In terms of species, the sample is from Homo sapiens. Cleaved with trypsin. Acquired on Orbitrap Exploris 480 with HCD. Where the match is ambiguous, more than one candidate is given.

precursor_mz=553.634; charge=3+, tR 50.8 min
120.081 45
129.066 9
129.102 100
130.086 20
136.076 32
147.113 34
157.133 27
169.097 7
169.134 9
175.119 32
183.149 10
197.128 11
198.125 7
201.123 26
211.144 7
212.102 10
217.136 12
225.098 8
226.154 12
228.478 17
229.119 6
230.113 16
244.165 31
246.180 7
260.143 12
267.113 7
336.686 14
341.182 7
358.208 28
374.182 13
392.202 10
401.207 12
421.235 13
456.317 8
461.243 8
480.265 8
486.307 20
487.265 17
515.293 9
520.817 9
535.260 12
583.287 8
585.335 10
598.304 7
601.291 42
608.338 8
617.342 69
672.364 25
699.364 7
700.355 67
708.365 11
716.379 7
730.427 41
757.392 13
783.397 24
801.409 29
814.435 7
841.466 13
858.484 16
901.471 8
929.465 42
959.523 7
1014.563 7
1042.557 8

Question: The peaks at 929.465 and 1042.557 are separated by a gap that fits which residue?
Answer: The match is leucine or isoleucine (L/I): gap 113.092, residue mass 113.084.

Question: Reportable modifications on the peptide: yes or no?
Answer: The answer is no.

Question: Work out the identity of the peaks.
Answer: y1 = 147.113, y2 = 244.165, y3 = 358.208, y4 = 486.307, y5 = 617.342, y6 = 730.427, y7 = 858.484, y8 = 959.523, y8^2+ = 480.265, y13^3+ = 515.293, b2 = 229.119, b5 = 601.291, b6 = 700.355, b7 = 801.409, b7^2+ = 401.207, b8 = 929.465, b9 = 1042.557, b12^2+ = 708.365, y1-H2O = 129.102, y1-NH3 = 130.086, y2-H2O = 226.154, y3-NH3 = 341.182, y7-NH3 = 841.466, y7-NH3^2+ = 421.235, b5-H2O = 583.287, b7-H2O = 783.397, b7-H2O^2+ = 392.202, b12-H2O^2+ = 699.364, a2 = 201.123, a6 = 672.364, a8 = 901.471, int(NP) = 212.102, int(TQ) = 230.113, int(MK) = 260.143, int(MKN) = 374.182, int(IMKN) = 487.265

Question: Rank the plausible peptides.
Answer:
1. DIRESVTQIMKNPK [almost certain, 99%]